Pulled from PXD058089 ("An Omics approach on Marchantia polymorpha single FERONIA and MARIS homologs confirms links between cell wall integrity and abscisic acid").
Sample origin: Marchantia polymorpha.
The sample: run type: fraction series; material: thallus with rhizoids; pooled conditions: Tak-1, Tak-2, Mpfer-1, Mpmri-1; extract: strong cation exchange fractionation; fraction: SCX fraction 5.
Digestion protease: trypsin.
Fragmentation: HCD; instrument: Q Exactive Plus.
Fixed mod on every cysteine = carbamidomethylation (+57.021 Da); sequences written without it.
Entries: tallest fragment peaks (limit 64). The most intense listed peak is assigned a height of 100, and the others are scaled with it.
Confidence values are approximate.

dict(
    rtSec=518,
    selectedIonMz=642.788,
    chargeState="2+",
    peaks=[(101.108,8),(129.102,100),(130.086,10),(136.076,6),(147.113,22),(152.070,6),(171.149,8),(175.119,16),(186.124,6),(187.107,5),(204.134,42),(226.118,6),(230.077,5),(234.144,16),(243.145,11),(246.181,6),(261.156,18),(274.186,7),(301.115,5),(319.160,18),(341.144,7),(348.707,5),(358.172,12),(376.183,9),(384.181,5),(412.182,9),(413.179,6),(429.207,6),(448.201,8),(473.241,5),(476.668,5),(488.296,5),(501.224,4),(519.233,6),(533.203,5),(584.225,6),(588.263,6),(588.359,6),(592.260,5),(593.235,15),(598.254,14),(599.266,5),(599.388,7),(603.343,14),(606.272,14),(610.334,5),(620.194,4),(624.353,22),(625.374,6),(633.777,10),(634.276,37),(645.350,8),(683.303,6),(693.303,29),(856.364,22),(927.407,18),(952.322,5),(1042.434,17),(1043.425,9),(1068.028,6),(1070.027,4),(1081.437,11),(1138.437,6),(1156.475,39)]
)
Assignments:
147.113 y1
204.134 y2
319.160 y3
448.201 y4
519.233 y5
606.272 y6
693.303 y7
856.364 y8
927.407 y9
1042.434 y10
1156.475 y11
243.145 b2
358.172 b3
429.207 b4
1081.437 b10
129.102 y1-H2O
130.086 y1-NH3
186.124 y2-H2O
187.107 y2-NH3
501.224 y5-H2O
588.263 y6-H2O
226.118 b2-NH3
341.144 b3-NH3
412.182 b4-NH3
101.108 a1
633.777 precursor-H2O²⁺
634.276 precursor-NH3²⁺
230.077 internal ND
301.115 internal NDA
136.076 imm. Y
Sequences that fit:
- KNDAYSSAEDGK (99%)
Matched intensity: 64%
Cleavages seen: 11 of 11
Protein: Uncharacterized protein (AXG93_4625s1090, A0A176VU92)
Protein positions: 250-261
Organism: Marchantia polymorpha
Neutral mass: 1283.561 Da
Order not fixed by the main ion series: none